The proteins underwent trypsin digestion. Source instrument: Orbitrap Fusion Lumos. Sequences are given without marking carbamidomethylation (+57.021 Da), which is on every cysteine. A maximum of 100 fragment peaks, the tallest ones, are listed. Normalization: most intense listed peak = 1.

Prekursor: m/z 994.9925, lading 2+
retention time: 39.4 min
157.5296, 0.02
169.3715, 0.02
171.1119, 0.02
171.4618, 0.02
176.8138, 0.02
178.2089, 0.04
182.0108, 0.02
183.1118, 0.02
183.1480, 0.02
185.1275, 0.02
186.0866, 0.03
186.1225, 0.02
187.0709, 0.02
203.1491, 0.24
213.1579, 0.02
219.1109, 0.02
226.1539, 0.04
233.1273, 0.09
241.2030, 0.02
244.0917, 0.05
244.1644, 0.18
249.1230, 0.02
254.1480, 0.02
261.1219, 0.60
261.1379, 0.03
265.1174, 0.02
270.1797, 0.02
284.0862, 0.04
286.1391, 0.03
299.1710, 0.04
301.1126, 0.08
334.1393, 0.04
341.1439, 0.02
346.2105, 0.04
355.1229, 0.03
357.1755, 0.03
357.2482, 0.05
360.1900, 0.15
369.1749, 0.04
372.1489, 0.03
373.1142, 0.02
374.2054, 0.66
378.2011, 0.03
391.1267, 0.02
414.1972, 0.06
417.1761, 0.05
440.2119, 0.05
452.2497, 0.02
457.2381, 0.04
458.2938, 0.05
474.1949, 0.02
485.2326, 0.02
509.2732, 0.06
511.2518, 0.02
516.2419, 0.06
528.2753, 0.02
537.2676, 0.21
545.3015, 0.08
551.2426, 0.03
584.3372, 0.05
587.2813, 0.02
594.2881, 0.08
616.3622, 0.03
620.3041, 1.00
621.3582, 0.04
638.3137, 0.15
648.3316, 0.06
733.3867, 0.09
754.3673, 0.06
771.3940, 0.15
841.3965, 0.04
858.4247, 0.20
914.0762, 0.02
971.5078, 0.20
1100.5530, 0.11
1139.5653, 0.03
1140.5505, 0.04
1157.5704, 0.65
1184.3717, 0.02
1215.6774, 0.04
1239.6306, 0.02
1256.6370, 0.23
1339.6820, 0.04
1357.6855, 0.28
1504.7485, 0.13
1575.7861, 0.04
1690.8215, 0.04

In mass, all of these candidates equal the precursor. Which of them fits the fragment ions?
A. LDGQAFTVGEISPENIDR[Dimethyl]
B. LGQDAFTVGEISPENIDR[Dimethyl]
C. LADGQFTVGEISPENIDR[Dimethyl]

It is B, LGQDAFTVGEISPENIDR[Dimethyl].

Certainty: good
Assignments:
m/z 171.1119: b2
m/z 186.0866: int. GQ
m/z 186.1225: y1-NH3
m/z 187.0709: int. DA
m/z 203.1491: y1
m/z 219.1109: int. AF
m/z 244.0917: int. QD
m/z 249.1230: int. FT
m/z 286.1391: int. VGE
m/z 299.1710: b3
m/z 301.1126: int. GQD
m/z 334.1393: int. DAF
m/z 341.1439: int. PEN
m/z 357.1755: int. ENI
m/z 372.1489: int. GQDA
m/z 414.1972: b4
m/z 457.2381: a5
m/z 485.2326: b5
m/z 528.2753: y4-NH3
m/z 545.3015: y4
m/z 620.3041: y11-NH3++
m/z 754.3673: y6-NH3
m/z 771.3940: y6
m/z 841.3965: y7-NH3
m/z 858.4247: y7
m/z 971.5078: y8
m/z 1100.5530: y9
m/z 1139.5653: y10-H2O
m/z 1140.5505: y10-NH3
m/z 1157.5704: y10
m/z 1256.6370: y11
m/z 1339.6820: y12-H2O
m/z 1357.6855: y12
m/z 1504.7485: y13
m/z 1575.7861: y14
m/z 1690.8215: y15